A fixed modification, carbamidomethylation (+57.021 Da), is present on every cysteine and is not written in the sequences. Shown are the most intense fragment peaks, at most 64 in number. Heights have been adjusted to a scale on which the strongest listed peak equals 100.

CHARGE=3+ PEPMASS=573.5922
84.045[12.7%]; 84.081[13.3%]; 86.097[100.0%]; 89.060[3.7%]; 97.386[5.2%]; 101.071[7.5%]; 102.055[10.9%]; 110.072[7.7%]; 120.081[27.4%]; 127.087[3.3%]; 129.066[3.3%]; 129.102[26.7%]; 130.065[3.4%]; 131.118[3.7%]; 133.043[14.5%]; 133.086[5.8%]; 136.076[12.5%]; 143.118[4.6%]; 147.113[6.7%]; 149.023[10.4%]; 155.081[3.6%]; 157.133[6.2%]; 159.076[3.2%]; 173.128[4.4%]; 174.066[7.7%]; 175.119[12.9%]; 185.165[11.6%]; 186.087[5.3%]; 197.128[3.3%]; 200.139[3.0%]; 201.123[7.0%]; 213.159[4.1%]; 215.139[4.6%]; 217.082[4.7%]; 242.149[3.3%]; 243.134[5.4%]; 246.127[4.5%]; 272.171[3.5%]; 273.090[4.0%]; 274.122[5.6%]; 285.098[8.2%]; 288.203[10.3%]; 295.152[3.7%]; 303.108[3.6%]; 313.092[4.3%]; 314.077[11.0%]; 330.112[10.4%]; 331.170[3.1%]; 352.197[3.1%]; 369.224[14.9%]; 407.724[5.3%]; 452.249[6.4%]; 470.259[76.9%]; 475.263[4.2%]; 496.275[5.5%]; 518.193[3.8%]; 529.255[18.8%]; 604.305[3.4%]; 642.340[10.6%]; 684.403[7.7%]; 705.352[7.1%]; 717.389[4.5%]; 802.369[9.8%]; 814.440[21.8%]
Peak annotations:
175.119	y1 +R
272.171	y2 +P
369.224	y3 +P
529.255	y4 +C
642.340	y5 +I
802.369	y6 +C
274.122	b2 +LC
518.193	b4 +DE
352.197	y3-NH3
246.127	a2
84.045	Imm-E-H2O
86.097	Imm-L/I
101.071	Imm-Q
102.055	Imm-E
133.043	Imm-C(cam)
Peptide: LCDELTGQCICPPR - very high
Mods: only the fixed ones | Backbone bonds with an ion: 8 of 13 | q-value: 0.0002

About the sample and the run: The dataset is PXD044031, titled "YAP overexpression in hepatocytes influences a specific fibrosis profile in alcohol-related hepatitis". Taxonomy: Homo sapiens. Conditions of this sample: material: liver tissue; extract: insoluble fraction (RIPA pellet re-extraction). Proteolysis was carried out with trypsin. Spectra were recorded on Q Exactive Plus using HCD fragmentation.